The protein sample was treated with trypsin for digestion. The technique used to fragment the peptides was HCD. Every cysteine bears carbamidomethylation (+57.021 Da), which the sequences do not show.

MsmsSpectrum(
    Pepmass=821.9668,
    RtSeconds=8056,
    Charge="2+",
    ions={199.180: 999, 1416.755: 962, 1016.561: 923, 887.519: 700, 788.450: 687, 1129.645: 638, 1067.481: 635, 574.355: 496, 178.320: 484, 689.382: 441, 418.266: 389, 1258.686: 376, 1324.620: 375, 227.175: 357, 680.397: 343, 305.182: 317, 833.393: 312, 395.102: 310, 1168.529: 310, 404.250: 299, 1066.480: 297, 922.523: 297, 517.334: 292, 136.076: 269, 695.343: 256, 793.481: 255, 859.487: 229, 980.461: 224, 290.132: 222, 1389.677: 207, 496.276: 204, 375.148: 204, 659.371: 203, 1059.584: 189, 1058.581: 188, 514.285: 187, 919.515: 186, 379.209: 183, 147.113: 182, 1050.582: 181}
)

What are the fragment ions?
y(1) +K 147.113 | y(3) +TG 305.182 | y(4) +L 418.266 | y(5) +V 517.334 | y(6) +G 574.355 | y(7) +D 689.382 | y(8) +V 788.450 | y(9) +V 887.519 | y(10) +E 1016.561 | y(11) +L 1129.645 | y(12) +E 1258.686 | y(14) +GT 1416.755 | b(2) +LI 227.175 | b(5) +GTE 514.285 | b(5)-H2O 496.276 | a(2) 199.180

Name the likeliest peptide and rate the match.
- LIGTELEVVDGVLTGK (confidence 0.99)
Likely interfering peptide: LQHYYQFQVVLKPNPDNFQELYLGSLK (4+), giving b(3) 379.209 | y(4) 404.250 | y(6) 680.397 | y(7) 793.481 | b(6) 833.393 | y(8) 922.523 | b(7) 980.461 | y(9) 1050.582